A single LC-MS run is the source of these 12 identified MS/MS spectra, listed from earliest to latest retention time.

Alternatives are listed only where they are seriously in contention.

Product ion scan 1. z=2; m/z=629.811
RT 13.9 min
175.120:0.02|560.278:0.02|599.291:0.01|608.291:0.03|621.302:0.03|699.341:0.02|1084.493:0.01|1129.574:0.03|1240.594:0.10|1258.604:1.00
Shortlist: {"EAVRQDEQQR": "90%"}
Mods: none; Calculated monoisotopic mass: 1257.6062 Da; Species: Homo sapiens
Labelled peaks:
* 175.120 = y1
* 560.278 = y4
* 1129.574 = y9
* 699.341 = b6
* 1084.493 = b9
* 621.302 = precursor-NH3++

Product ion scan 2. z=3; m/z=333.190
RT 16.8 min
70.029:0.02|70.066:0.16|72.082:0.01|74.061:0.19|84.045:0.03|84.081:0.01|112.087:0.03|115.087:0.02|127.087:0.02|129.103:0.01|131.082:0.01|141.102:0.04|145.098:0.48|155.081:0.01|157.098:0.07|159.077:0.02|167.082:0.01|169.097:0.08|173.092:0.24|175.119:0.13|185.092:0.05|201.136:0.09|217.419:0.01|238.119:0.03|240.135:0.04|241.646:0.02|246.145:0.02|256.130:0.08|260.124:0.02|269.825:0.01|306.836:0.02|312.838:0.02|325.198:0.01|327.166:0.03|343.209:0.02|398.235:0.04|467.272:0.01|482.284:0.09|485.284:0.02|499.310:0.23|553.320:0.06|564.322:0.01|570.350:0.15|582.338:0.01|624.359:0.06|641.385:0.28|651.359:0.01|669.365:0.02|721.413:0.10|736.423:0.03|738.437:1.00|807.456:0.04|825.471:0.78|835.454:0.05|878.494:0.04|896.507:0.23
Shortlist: {"TASPAAPARR": "99%"}
Mods: none; Calculated monoisotopic mass: 996.5465 Da; Species: Homo sapiens
Labelled peaks:
* 175.119 = y1
* 499.310 = y4
* 570.350 = y5
* 641.385 = y6
* 738.437 = y7
* 825.471 = y8
* 896.507 = y9
* 173.092 = b2
* 260.124 = b3
* 482.284 = y4-NH3
* 241.646 = y4-NH3++
* 553.320 = y5-NH3
* 624.359 = y6-NH3
* 721.413 = y7-NH3
* 807.456 = y8-H2O
* 878.494 = y9-H2O
* 155.081 = b2-H2O
* 74.061 = a1
* 145.098 = a2
* 131.082 = AS-CO internal
* 141.102 = PA-CO internal
* 157.098 = SP-CO internal
* 159.077 = AS internal
* 167.082 = SP-H2O internal
* 169.097 = PA internal
* 185.092 = SP internal
* 238.119 = ASP-H2O internal
* 240.135 = PAA internal
* 256.130 = ASP internal
* 325.198 = PAR internal
* 327.166 = ASPA internal
* 564.322 = PAAPAR internal
* 70.066 = imm P
* 112.087 = imm R-NH3

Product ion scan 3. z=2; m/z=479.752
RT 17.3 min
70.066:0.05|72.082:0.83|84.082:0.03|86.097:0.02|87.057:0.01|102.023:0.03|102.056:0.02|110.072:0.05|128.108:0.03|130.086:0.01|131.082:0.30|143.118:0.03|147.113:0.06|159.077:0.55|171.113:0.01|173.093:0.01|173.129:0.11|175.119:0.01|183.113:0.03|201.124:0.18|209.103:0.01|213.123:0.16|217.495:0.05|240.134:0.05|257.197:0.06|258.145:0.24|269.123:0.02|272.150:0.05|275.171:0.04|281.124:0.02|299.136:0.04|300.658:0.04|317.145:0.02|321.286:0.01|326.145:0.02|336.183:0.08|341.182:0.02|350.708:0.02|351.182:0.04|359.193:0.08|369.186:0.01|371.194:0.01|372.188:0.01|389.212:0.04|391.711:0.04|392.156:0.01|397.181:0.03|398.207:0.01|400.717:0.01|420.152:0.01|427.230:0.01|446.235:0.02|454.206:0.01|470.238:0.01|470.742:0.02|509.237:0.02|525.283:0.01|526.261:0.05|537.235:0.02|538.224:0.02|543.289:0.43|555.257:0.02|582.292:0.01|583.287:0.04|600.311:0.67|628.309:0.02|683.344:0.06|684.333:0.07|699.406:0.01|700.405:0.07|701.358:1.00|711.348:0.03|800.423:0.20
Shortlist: {"SAVTGPGNQK": "99%"}
Mods: none; Calculated monoisotopic mass: 957.4880 Da; Species: Homo sapiens
Labelled peaks:
* 147.113 = y1
* 275.171 = y2
* 389.212 = y3
* 446.235 = y4
* 543.289 = y5
* 272.150 = y5++
* 600.311 = y6
* 300.658 = y6++
* 701.358 = y7
* 351.182 = y7++
* 800.423 = y8
* 400.717 = y8++
* 159.077 = b2
* 258.145 = b3
* 359.193 = b4
* 684.333 = b8
* 130.086 = y1-NH3
* 372.188 = y3-NH3
* 526.261 = y5-NH3
* 583.287 = y6-NH3
* 683.344 = y7-H2O
* 391.711 = y8-H2O++
* 427.230 = y9-H2O++
* 240.134 = b3-H2O
* 341.182 = b4-H2O
* 398.207 = b5-H2O
* 131.082 = a2
* 470.742 = precursor-H2O++
* 143.118 = AV-CO internal
* 171.113 = AV internal
* 173.129 = VT-CO internal
* 183.113 = VT-H2O internal
* 201.124 = VT internal
* 269.123 = PGN internal
* 326.145 = GPGN internal
* 397.181 = PGNQ internal
* 70.066 = imm P
* 72.082 = imm V
* 84.082 = imm K-NH3
* 87.057 = imm N

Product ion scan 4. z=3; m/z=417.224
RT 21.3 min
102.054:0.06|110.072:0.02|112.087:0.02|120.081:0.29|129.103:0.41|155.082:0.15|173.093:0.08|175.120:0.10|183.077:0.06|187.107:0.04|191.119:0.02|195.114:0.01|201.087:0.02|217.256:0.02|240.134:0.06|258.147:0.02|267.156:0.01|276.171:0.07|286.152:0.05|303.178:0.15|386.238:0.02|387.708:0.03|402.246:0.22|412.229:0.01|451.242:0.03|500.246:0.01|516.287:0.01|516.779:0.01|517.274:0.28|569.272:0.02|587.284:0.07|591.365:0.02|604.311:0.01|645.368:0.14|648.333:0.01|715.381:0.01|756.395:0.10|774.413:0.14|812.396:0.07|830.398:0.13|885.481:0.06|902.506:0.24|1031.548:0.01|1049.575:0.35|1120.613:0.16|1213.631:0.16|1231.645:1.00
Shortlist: {"EAFKEKDVQR": "99%"}
Mods: none; Calculated monoisotopic mass: 1248.6463 Da; Species: Homo sapiens
Labelled peaks:
* 175.120 = y1
* 303.178 = y2
* 402.246 = y3
* 517.274 = y4
* 645.368 = y5
* 774.413 = y6
* 387.708 = y6++
* 902.506 = y7
* 1049.575 = y8
* 1120.613 = y9
* 201.087 = b2
* 286.152 = y2-NH3
* 500.246 = y4-NH3
* 756.395 = y6-H2O
* 885.481 = y7-NH3
* 516.287 = y8-H2O++
* 516.779 = y8-NH3++
* 183.077 = b2-H2O
* 587.284 = b5-H2O
* 715.381 = b6-H2O
* 830.398 = b7-H2O
* 102.054 = a1
* 173.093 = a2
* 240.134 = KE-H2O internal
* 258.147 = KE internal
* 276.171 = FK internal
* 386.238 = KEK internal
* 112.087 = imm R-NH3
* 120.081 = imm F

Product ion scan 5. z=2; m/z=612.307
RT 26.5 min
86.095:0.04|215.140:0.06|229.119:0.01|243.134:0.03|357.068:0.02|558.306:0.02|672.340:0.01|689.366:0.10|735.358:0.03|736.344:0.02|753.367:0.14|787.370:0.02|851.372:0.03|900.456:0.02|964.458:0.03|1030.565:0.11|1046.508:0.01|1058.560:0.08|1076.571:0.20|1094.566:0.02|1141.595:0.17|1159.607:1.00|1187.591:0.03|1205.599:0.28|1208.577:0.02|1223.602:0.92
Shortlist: {"EIIDSSTRRM[Oxidation]": "90%"}
Mods: oxidation on M10; Calculated monoisotopic mass: 1222.5976 Da; Species: Homo sapiens
Labelled peaks:
* 753.367 = y6
* 1094.566 = y9
* 243.134 = b2
* 1058.560 = b9
* 689.366 = y6-CH4SO
* 735.358 = y6-H2O
* 736.344 = y6-NH3
* 851.372 = y7-NH3
* 964.458 = y8-NH3
* 1076.571 = y9-H2O
* 215.140 = a2
* 1030.565 = a9
* 1223.602 = precursor
* 86.095 = imm L/I

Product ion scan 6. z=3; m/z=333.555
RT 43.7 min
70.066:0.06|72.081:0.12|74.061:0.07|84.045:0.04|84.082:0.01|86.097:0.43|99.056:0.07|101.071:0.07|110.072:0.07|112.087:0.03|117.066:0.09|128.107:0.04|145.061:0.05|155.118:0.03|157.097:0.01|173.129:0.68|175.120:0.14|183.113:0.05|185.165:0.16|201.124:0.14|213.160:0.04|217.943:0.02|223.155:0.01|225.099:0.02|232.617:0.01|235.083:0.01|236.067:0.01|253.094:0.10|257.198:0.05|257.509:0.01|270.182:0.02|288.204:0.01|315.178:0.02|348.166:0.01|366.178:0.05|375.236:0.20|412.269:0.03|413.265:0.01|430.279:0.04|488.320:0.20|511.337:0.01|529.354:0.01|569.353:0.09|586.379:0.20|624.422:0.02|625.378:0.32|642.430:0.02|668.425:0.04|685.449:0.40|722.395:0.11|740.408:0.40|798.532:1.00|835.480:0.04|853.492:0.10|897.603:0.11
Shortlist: {"TVIVGVVRR": "99%"}
Mods: none; Calculated monoisotopic mass: 997.6396 Da; Species: Homo sapiens
Labelled peaks:
* 175.120 = y1
* 529.354 = y4
* 586.379 = y5
* 685.449 = y6
* 798.532 = y7
* 897.603 = y8
* 201.124 = b2
* 668.425 = b7
* 413.265 = y3-NH3
* 569.353 = y5-NH3
* 183.113 = b2-H2O
* 74.061 = a1
* 173.129 = a2
* 157.097 = VG internal
* 185.165 = VI-CO internal
* 213.160 = VI internal
* 270.182 = IVG internal
* 412.269 = GVVR internal
* 72.081 = imm V
* 86.097 = imm L/I
* 112.087 = imm R-NH3
Probably co-isolated: GSIDHISIR [z=3] - b2 145.061, y2 288.204, y3 375.236, y4 488.320, y5 625.378, y6 740.408, y7 853.492

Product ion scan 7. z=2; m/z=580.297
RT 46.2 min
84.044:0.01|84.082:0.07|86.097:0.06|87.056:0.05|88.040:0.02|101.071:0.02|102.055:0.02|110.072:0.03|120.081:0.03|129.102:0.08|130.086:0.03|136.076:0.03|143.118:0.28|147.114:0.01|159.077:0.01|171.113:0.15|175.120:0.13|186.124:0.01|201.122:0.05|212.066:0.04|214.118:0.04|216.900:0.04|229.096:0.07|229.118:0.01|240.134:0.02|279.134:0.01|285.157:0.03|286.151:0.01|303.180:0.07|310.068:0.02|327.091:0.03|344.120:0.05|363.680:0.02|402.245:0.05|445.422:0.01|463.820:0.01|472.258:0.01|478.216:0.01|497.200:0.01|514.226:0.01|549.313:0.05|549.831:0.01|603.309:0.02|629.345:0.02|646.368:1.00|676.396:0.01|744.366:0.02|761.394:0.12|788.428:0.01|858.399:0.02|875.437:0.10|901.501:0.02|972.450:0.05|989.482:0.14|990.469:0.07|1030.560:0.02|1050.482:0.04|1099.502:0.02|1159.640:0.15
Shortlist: {"AVNNDPFVQR": "99%"}
Mods: none; Calculated monoisotopic mass: 1158.5782 Da; Species: Homo sapiens
Labelled peaks:
* 175.120 = y1
* 303.180 = y2
* 402.245 = y3
* 549.313 = y4
* 646.368 = y5
* 761.394 = y6
* 875.437 = y7
* 989.482 = y8
* 171.113 = b2
* 285.157 = b3
* 514.226 = b5
* 286.151 = y2-NH3
* 629.345 = y5-NH3
* 744.366 = y6-NH3
* 972.450 = y8-NH3
* 497.200 = b5-NH3
* 143.118 = a2
* 186.124 = VN-CO internal
* 214.118 = VN internal
* 229.096 = NN internal
* 344.120 = NND internal
* 472.258 = PFVQ internal
* 84.044 = imm Q-NH3
* 87.056 = imm N
* 88.040 = imm D
* 101.071 = imm Q
* 120.081 = imm F

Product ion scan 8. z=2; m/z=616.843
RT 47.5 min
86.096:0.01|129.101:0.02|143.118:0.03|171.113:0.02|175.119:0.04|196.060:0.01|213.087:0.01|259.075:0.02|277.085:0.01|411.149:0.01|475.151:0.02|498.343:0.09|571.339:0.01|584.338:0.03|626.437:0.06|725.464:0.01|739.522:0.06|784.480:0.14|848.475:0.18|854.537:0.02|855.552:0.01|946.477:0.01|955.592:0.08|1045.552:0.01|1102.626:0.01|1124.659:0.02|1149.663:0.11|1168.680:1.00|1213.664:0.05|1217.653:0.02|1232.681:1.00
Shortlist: {"AVVDVRIGM[Oxidation]TR": "90%"}
Mods: oxidation on M9; Calculated monoisotopic mass: 1231.6707 Da; Species: Homo sapiens
Labelled peaks:
* 175.119 = y1
* 848.475 = y7
* 171.113 = b2
* 784.480 = y7-CH4SO
* 946.477 = y8-NH3
* 1045.552 = y9-NH3
* 143.118 = a2
* 1232.681 = precursor
* 86.096 = imm L/I

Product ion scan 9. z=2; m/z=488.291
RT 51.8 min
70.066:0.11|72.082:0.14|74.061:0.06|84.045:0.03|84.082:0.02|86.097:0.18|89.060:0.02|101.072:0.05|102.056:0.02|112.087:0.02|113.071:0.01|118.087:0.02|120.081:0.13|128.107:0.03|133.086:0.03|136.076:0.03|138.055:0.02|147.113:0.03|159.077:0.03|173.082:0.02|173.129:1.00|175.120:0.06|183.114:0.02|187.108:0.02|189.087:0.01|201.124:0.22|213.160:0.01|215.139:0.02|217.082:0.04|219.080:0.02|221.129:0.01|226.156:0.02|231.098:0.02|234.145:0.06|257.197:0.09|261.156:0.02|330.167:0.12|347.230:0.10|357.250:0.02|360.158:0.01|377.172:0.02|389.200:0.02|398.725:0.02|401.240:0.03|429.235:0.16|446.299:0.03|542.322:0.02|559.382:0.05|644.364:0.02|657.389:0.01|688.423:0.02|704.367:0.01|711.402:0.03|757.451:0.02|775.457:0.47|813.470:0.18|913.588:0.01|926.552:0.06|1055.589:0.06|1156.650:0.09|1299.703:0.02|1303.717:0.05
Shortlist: {"TVSELVISK": "99%"}
Mods: none; Calculated monoisotopic mass: 974.5648 Da
Labelled peaks:
* 147.113 = y1
* 234.145 = y2
* 347.230 = y3
* 446.299 = y4
* 559.382 = y5
* 688.423 = y6
* 775.457 = y7
* 201.124 = b2
* 215.139 = y4-NH3++
* 757.451 = y7-H2O
* 183.114 = b2-H2O
* 74.061 = a1
* 173.129 = a2
* 187.108 = VS internal
* 189.087 = SE-CO internal
* 213.160 = LV internal
* 217.082 = SE internal
* 330.167 = SEL internal
* 429.235 = VSEL internal
* 72.082 = imm V
* 84.045 = imm E-H2O
* 84.082 = imm K-NH3
* 86.097 = imm L/I
* 102.056 = imm E

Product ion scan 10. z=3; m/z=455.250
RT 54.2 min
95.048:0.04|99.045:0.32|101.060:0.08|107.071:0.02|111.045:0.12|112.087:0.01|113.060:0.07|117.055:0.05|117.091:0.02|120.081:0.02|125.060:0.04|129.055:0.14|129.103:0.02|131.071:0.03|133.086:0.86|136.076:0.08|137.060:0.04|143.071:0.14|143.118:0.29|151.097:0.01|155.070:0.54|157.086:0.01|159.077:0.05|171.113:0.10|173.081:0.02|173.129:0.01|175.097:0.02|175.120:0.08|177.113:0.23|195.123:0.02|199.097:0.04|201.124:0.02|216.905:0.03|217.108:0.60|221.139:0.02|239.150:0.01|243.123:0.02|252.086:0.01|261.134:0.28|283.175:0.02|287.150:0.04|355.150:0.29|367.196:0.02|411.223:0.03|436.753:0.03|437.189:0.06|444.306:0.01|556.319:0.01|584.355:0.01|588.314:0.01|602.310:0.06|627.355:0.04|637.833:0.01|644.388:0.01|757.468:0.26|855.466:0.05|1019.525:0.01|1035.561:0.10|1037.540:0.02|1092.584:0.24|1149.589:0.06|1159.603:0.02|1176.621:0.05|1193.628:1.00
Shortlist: {"AVTGYDLAEIRR": "99%"}
Mods: none; Calculated monoisotopic mass: 1362.7256 Da; Species: Homo sapiens
Labelled peaks:
* 175.120 = y1
* 444.306 = y3
* 644.388 = y5
* 757.468 = y6
* 436.753 = y7++
* 1035.561 = y8
* 1092.584 = y9
* 1193.628 = y10
* 171.113 = b2
* 556.319 = y4-NH3
* 627.355 = y5-NH3
* 855.466 = y7-NH3
* 588.314 = y10-H2O++
* 143.118 = a2
* 112.087 = imm R-NH3
* 136.076 = imm Y

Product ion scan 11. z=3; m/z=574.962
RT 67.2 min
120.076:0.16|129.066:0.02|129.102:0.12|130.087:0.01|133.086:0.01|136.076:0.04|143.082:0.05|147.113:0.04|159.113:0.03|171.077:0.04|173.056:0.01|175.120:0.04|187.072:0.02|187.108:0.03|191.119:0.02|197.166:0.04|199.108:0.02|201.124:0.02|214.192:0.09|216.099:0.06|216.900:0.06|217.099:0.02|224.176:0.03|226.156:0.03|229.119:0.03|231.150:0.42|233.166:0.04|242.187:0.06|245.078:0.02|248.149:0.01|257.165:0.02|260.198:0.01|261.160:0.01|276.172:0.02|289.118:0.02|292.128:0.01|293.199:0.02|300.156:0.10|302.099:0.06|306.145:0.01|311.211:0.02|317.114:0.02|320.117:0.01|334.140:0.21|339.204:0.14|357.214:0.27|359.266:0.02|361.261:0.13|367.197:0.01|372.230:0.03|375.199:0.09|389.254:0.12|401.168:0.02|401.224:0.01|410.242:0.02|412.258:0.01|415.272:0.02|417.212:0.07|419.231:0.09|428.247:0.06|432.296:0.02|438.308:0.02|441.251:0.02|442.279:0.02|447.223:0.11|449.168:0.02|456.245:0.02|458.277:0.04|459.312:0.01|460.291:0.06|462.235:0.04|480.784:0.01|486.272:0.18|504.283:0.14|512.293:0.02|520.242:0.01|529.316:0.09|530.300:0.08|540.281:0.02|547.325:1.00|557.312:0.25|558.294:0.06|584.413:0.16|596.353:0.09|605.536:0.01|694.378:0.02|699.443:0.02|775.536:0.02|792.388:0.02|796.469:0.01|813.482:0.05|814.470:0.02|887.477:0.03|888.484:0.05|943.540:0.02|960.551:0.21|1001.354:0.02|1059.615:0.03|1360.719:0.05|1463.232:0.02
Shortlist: {"NTFGDEVFNDPKVLK": "90%"}
Mods: none; Calculated monoisotopic mass: 1721.8625 Da; Species: Homo sapiens
Labelled peaks:
* 147.113 = y1
* 260.198 = y2
* 359.266 = y3
* 584.413 = y5
* 699.443 = y6
* 813.482 = y7
* 960.551 = y8
* 480.784 = y8++
* 1059.615 = y9
* 1360.719 = y12
* 216.099 = b2
* 129.102 = y1-H2O
* 130.087 = y1-NH3
* 242.187 = y2-H2O
* 796.469 = y7-NH3
* 943.540 = y8-NH3

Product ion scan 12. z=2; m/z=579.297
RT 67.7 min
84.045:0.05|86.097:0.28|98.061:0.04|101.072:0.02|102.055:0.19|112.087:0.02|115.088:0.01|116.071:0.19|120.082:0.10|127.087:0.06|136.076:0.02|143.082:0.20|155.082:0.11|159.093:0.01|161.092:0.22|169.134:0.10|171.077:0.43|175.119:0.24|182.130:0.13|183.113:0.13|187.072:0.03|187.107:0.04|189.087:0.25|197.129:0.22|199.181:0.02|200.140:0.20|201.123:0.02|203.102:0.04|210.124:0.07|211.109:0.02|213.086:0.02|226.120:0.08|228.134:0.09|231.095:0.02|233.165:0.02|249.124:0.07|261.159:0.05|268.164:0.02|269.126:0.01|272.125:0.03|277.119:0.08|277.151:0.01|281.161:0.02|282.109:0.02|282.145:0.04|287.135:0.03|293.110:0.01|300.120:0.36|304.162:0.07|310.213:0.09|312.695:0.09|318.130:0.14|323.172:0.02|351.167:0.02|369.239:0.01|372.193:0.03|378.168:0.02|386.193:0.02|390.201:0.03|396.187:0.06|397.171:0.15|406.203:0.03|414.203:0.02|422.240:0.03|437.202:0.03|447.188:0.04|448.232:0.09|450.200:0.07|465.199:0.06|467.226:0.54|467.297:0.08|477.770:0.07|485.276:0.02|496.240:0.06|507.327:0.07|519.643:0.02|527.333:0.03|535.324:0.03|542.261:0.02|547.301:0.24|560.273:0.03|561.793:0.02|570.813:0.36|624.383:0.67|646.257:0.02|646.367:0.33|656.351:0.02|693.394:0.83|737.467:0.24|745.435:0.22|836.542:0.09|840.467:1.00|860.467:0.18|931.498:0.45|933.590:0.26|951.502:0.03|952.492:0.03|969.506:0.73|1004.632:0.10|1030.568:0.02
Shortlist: {"STEFLIYER": "99%"}
Mods: none; Calculated monoisotopic mass: 1156.5764 Da; Species: Homo sapiens
Labelled peaks:
* 175.119 = y1
* 304.162 = y2
* 467.226 = y3
* 693.394 = y5
* 840.467 = y6
* 969.506 = y7
* 189.087 = b2
* 318.130 = b3
* 465.199 = b4
* 287.135 = y2-NH3
* 450.200 = y3-NH3
* 282.145 = y4-NH3++
* 951.502 = y7-H2O
* 171.077 = b2-H2O
* 300.120 = b3-H2O
* 447.188 = b4-H2O
* 560.273 = b5-H2O
* 161.092 = a2
* 437.202 = a4
* 233.165 = FL-CO internal
* 249.124 = EF-CO internal
* 261.159 = FL internal
* 277.119 = EF internal
* 372.193 = EFL-H2O internal
* 378.168 = TEF internal
* 390.201 = EFL internal
* 84.045 = imm E-H2O
* 86.097 = imm L/I
* 102.055 = imm E
* 112.087 = imm R-NH3
* 120.082 = imm F
* 136.076 = imm Y

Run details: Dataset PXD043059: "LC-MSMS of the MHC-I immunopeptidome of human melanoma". The material is from Homo sapiens. Sample conditions: extract: MHC class I immunoprecipitated peptides. Protease digestion: not performed. Data acquired on orbitrap.